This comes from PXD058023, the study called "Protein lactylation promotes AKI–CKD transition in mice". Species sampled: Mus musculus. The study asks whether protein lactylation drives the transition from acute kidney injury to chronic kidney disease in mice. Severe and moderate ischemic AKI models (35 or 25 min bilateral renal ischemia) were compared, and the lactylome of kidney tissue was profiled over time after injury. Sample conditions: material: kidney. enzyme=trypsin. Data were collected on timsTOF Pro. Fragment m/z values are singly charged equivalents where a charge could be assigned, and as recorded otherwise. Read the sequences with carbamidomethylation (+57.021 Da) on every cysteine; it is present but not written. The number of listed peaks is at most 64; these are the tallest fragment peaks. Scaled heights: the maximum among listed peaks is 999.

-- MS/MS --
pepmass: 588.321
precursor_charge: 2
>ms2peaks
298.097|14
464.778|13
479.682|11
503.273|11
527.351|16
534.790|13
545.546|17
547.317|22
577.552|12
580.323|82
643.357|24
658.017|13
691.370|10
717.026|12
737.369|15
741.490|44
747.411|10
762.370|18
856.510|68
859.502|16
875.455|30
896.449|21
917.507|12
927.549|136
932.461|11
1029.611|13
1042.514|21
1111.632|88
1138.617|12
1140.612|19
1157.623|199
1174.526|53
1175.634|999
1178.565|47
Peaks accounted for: 527.351 y5; 741.490 y6 +K[hydroxyisobutyryl]; 856.510 y7 +D; 927.549 y8 +A; 762.370 b6; 875.455 b7 +I; 932.461 b8 +G; 1175.634 precursor
Best hit: M[Oxidation]TADK[hydroxyisobutyryl]LIGPK
Probability: 90%
Formula: C51H90N12O17S; Theoretical neutral mass: 1174.6268 Da; Intensity explained: 63%; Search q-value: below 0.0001; Protein match: DnaJ heat shock protein family (Hsp40) member C13 (Dnajc13, D4AFX7); Location: 1887-1896; Taxon: Mus musculus; Measured neutral mass: 1174.627 Da; Residues the ladder does not order: M1-T2, P9-K10